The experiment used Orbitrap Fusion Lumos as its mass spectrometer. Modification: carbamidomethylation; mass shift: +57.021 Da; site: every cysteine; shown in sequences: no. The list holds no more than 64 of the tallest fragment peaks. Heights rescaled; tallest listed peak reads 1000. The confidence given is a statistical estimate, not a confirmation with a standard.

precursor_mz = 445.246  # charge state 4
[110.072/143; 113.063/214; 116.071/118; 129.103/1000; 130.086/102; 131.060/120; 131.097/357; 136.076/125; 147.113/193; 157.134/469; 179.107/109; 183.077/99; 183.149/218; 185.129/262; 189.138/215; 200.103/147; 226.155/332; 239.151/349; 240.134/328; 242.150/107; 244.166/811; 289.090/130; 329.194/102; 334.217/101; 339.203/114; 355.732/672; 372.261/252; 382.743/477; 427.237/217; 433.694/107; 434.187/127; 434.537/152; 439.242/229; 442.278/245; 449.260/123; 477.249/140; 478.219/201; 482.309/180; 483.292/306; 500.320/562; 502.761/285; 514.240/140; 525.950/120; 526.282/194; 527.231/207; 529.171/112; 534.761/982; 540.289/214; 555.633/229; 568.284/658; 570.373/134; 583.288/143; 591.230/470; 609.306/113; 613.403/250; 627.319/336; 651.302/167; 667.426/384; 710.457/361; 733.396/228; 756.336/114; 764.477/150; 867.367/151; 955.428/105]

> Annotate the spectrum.
y1 +K	147.113
y2 +P	244.166
y3 +K	372.261
y4 +Q	500.320
y5 +L	613.403
y6 +P	710.457
y6^2	355.732
y12^2	733.396
y14^3 +AQ	555.633
b2 +LA	185.129
b8^2	477.249
b9^2 +D	534.761
b10^2 +P	583.288
y1-18	129.103
y1-17	130.086
y2-18	226.155
y4-18	482.309
y4-17	483.292
y4-17^2	242.150
a2	157.134
internal PLQ	339.203
internal HEM[Oxidation]D	529.171
imm H	110.072

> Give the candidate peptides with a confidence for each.
LAQKVHEM[Oxidation]DPLQKPK
How sure: 0.99

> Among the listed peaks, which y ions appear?
y1, y2, y3, y4, y5, y6, y12 and y14.